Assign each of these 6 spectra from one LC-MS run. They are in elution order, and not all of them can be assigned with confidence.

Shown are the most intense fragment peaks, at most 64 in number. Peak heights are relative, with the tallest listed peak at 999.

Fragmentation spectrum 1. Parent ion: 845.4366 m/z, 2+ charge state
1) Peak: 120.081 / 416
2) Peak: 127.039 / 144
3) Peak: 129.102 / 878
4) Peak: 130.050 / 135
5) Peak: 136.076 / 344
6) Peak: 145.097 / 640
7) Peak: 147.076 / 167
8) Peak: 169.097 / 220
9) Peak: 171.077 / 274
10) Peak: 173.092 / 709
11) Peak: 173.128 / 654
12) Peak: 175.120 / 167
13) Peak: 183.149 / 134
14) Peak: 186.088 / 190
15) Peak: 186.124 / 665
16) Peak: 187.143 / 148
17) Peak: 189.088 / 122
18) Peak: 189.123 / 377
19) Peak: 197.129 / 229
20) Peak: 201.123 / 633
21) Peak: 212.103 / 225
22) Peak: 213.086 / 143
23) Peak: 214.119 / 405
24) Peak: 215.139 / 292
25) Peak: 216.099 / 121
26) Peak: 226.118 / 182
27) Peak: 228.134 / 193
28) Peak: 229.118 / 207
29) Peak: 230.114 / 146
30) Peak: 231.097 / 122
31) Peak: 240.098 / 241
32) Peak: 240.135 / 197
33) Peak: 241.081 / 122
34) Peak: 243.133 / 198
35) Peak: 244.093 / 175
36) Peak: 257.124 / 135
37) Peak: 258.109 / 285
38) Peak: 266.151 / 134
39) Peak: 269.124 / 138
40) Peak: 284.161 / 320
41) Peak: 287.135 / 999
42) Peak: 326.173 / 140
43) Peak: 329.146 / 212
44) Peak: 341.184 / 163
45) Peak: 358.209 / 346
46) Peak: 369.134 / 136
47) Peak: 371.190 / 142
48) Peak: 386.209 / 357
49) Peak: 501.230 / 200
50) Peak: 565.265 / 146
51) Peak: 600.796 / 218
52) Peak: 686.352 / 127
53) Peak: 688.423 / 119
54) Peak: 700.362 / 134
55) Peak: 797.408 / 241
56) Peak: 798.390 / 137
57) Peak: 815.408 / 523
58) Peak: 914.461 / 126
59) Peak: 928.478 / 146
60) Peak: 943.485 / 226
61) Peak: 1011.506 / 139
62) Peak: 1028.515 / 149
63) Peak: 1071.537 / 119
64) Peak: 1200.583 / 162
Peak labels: 287.135 is b3; 173.092 is b2; 145.097 is a2; 189.123 is y2; 797.408 is b8-H2O; 943.485 is b9; 600.796 is b11++; 329.146 is internal NVD; 501.230 is b5; 1200.583 is b11; 371.190 is internal QEL; 269.124 is b3-H2O; 1071.537 is b10
Top hit: TANVDSKVQQELTSLG (near certain, 99%)

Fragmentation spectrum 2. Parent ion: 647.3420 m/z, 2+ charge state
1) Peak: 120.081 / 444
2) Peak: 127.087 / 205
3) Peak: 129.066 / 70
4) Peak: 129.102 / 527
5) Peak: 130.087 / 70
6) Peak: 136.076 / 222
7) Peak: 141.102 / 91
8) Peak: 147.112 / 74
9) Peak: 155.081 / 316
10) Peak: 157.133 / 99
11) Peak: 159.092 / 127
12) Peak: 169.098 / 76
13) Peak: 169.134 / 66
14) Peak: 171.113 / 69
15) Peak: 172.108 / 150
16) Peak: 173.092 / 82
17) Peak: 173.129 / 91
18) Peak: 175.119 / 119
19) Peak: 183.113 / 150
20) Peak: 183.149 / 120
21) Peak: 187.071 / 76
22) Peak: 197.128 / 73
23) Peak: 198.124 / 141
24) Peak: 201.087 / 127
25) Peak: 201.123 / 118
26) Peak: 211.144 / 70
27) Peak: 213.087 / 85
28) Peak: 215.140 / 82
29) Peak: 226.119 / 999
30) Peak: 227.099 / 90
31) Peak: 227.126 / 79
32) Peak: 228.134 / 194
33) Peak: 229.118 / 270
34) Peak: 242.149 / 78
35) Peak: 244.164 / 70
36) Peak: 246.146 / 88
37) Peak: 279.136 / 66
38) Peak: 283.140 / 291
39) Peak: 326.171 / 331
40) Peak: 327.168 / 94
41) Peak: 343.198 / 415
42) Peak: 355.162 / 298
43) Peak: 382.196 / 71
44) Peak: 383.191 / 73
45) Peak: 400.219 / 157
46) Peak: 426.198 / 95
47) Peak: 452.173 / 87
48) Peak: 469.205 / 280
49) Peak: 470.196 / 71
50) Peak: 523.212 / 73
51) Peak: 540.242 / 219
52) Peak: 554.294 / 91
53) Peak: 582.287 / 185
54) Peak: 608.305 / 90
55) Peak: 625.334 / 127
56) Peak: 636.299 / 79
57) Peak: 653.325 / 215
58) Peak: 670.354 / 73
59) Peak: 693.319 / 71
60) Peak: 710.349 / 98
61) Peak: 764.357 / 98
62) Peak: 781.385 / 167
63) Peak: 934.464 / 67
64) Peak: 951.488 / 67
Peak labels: 343.198 is y3; 326.171 is y3-NH3; 355.162 is internal PQE; 283.140 is internal GPQ; 469.205 is internal PQEN; 229.118 is y2-NH3; 540.242 is b5; 653.325 is b6; 228.134 is y2-H2O; 582.287 is internal PQENI; 781.385 is b7; 400.219 is y4; 625.334 is a6; 710.349 is internal PQENIQ; 764.357 is b7-NH3; 426.198 is b4; 141.102 is a2; 246.146 is y2; 636.299 is b6-NH3; 169.098 is b2; 523.212 is b5-NH3; 383.191 is y4-NH3; 934.464 is b9-NH3; 951.488 is b9
Top hit: APQENIQLGPQV (near certain, 99%)

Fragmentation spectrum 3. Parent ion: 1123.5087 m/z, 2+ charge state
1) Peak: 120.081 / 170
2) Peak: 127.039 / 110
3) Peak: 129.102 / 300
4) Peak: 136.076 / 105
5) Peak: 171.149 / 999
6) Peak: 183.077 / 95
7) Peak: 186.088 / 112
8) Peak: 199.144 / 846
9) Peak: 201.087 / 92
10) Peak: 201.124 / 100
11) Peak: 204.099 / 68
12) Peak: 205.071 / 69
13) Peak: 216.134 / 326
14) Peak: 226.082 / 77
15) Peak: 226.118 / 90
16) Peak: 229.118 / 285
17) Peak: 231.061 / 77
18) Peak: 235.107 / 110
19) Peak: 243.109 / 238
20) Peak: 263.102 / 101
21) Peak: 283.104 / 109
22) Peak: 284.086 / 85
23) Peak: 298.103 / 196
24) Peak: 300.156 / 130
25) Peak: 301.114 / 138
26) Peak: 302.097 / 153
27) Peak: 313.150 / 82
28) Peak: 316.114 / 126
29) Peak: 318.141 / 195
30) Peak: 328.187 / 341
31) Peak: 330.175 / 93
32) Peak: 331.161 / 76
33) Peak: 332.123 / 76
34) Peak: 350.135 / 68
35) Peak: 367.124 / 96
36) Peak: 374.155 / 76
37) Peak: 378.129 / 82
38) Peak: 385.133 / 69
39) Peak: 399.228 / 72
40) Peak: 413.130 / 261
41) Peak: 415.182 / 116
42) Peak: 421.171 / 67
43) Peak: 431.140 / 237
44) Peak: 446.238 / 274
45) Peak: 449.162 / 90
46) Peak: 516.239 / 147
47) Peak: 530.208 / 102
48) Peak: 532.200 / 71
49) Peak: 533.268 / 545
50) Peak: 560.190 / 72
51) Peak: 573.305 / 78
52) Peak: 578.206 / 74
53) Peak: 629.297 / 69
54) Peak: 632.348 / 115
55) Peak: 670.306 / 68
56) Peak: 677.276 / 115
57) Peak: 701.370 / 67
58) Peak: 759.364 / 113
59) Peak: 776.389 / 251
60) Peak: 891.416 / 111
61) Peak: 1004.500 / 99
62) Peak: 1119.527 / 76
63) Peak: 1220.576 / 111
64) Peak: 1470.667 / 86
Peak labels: 171.149 is a2; 199.144 is b2; 533.268 is y5; 328.187 is b3; 216.134 is internal SK; 229.118 is internal VE; 446.238 is y4; 776.389 is y8; 243.109 is internal NQ; 431.140 is internal EADD; 298.103 is internal EAD-H2O; 318.141 is y3; 120.081 is F immonium; 302.097 is internal ADD; 516.239 is y5-NH3; 301.114 is y3-NH3; 300.156 is internal VEA; 316.114 is internal EAD; 415.182 is internal VEAD; 759.364 is y8-NH3; 186.088 is y2-H2O; 891.416 is y9; 1220.576 is y12; 235.107 is internal FS; 136.076 is Y immonium; 263.102 is internal DF; 201.124 is internal VE-CO; 1004.500 is y10; 183.077 is internal EA-H2O; 330.175 is internal SKN; 201.087 is internal EA; 1470.667 is y14; 378.129 is internal DDF; 231.061 is internal DD; 332.123 is internal DFS-H2O; 1119.527 is y11; 331.161 is internal GSVS; 399.228 is b4; 204.099 is y2; 350.135 is internal DFS
Top hit: VVEADDFSYTDLDGSVSKNQG (near certain, 99%)

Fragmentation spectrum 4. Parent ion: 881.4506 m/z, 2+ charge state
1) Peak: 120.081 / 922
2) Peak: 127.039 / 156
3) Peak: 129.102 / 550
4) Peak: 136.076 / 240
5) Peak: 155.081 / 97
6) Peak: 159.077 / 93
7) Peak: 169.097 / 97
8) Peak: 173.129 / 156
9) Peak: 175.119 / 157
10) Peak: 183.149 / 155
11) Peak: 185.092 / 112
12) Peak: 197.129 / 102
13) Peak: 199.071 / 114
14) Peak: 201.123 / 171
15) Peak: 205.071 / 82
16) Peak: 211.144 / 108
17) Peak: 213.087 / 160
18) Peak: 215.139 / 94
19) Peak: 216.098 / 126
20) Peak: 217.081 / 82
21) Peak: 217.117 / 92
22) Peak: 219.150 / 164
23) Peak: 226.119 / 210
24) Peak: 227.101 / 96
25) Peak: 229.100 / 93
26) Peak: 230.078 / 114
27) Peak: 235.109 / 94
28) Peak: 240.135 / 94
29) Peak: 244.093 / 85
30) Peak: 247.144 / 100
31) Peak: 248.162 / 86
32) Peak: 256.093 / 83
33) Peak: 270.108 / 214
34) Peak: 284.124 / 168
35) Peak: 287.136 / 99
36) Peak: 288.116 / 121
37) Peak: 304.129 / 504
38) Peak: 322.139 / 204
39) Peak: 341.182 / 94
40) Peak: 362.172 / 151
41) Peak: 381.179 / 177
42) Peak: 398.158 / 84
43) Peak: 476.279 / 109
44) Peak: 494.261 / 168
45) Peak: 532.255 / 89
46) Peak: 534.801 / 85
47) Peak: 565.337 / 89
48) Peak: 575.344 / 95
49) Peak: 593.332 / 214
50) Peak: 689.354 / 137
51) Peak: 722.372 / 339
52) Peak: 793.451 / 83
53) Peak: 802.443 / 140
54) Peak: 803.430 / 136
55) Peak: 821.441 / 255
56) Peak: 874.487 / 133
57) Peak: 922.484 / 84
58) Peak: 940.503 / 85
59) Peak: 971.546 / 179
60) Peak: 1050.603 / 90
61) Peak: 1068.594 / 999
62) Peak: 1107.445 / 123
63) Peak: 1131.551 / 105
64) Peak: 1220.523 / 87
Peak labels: 1068.594 is y10; 120.081 is F immonium; 129.102 is y1-H2O; 304.129 is b3-H2O; 593.332 is internal PPGELV; 322.139 is b3; 971.546 is y9; 381.179 is internal PPGE; 284.124 is internal PGE; 494.261 is internal PPGEL; 362.172 is internal FVD; 874.487 is y8; 476.279 is y4; 575.344 is y5; 1050.603 is y10-H2O; 248.162 is y2; 534.801 is y10++
Top hit: SSFVDSAPPGELVEVTK (very likely, 90%)

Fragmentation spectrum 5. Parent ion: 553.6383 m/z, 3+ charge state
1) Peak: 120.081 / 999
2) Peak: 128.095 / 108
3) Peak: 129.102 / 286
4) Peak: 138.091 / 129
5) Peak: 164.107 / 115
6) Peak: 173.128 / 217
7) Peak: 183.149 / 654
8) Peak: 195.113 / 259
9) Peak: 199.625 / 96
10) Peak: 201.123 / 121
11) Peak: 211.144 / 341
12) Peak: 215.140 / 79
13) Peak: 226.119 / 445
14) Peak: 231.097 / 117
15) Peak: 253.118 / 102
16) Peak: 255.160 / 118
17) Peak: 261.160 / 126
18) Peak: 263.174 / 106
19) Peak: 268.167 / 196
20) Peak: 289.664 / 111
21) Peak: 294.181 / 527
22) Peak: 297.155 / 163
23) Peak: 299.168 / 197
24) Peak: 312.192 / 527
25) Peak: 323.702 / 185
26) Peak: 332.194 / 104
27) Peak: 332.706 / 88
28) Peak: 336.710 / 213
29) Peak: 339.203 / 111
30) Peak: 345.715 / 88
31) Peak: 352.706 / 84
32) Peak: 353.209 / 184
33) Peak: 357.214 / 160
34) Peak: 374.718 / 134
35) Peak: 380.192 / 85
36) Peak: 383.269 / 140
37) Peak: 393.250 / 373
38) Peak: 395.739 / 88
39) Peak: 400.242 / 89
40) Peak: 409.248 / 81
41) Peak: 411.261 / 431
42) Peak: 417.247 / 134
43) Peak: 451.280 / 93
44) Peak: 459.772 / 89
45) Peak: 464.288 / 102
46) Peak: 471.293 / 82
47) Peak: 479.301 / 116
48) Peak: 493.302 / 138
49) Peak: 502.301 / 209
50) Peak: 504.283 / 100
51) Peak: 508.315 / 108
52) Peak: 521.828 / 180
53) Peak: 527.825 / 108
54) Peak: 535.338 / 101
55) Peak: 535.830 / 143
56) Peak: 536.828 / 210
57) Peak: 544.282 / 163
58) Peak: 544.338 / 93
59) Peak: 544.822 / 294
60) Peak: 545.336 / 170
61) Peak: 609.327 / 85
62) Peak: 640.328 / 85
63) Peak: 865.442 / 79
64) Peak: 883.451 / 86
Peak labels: 120.081 is F immonium; 183.149 is a2; 294.181 is b3-H2O; 312.192 is b3; 411.261 is b4; 393.250 is b4-H2O; 211.144 is b2; 297.155 is internal PQA; 357.214 is internal LKD; 508.315 is b5; 253.118 is y2; 504.283 is internal KDLF; 609.327 is y5; 640.328 is internal PQATEL; 352.706 is y6-H2O++
Top hit: PITVPQATELKDLFS (likely, 80%)

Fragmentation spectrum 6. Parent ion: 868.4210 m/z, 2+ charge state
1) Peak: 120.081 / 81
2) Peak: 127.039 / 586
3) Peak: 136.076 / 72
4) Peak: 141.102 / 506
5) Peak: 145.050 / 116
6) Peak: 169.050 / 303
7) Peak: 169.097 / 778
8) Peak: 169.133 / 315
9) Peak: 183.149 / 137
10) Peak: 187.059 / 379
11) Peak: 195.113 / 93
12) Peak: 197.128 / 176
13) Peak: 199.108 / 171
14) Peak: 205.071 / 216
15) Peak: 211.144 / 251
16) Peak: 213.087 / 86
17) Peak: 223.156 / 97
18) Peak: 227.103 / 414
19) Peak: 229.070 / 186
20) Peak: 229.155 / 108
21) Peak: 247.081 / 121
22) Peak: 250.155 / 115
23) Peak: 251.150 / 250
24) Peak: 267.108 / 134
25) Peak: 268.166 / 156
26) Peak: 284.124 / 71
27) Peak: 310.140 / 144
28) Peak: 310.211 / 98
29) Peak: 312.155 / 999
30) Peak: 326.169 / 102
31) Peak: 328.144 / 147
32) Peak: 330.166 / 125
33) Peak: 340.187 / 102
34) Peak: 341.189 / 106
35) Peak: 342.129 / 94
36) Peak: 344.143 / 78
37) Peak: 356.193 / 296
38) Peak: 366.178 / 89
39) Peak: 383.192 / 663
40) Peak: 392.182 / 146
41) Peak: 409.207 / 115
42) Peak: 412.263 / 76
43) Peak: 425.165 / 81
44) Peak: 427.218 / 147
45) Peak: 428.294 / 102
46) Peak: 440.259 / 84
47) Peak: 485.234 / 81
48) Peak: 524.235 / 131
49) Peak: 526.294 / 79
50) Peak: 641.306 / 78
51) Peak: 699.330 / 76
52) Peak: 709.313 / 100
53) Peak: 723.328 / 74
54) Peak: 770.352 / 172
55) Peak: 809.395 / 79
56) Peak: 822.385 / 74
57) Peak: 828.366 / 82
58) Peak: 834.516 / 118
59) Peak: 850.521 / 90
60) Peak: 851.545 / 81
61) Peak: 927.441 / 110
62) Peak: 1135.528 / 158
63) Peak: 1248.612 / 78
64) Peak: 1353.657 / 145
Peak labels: 312.155 is internal PVD; 169.097 is b2; 383.192 is b4; 141.102 is a2; 356.193 is y3; 268.166 is b3; 427.218 is internal PETV; 1353.657 is y12; 330.166 is internal ETV; 250.155 is b3-H2O; 409.207 is internal PVDP; 927.441 is y8; 342.129 is internal DPE; 366.178 is internal VEH; 828.366 is y7; 485.234 is y4; 344.143 is internal VED; 699.330 is y6
Top hit: APVDPETVVEDVEHLS (near certain, 99%)

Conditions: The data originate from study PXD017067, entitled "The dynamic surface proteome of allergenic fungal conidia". Experimental condition: organism: Alternaria alternata; material: resting conidia. Protein cleavage by trypsin. Spectra from Q Exactive.